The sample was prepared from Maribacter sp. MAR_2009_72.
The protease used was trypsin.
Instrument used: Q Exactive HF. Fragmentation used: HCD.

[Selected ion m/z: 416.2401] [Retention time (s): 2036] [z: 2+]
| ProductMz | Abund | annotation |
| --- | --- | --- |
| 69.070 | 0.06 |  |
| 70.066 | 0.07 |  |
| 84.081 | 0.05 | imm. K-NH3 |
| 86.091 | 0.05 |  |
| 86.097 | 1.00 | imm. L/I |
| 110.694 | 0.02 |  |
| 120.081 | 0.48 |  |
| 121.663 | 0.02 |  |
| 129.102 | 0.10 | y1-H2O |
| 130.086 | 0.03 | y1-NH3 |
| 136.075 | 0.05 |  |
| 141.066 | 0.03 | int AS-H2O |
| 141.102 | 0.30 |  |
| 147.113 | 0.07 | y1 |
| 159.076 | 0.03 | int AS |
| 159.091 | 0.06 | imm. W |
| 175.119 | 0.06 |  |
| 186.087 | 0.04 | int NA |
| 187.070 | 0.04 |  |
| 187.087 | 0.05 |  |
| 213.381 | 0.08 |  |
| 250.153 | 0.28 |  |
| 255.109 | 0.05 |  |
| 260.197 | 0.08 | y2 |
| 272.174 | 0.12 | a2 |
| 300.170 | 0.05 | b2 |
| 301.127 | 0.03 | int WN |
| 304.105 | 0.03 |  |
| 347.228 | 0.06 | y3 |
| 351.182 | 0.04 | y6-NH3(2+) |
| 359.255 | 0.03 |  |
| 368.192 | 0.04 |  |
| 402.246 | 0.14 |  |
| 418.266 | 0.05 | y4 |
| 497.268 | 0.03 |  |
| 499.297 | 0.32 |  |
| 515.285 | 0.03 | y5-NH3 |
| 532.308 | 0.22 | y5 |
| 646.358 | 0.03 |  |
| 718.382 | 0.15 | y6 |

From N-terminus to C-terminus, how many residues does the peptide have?
Peptide length = 7 residues.

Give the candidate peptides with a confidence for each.
#1 IWNASLK	firm, 99%

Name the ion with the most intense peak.
You are looking at imm. L/I at m/z 86.097, which corresponds to the immonium ion of leucine or isoleucine.

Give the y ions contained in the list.
y1, y2, y3, y4, y5 and y6.

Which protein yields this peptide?
Outer membrane receptor proteins, mostly Fe transport (SAMN05192540_3390, A0A1H4T8L1, Maribacter dokdonensis), residues 774 to 780; the same sequence is also encoded elsewhere (other genes: 1).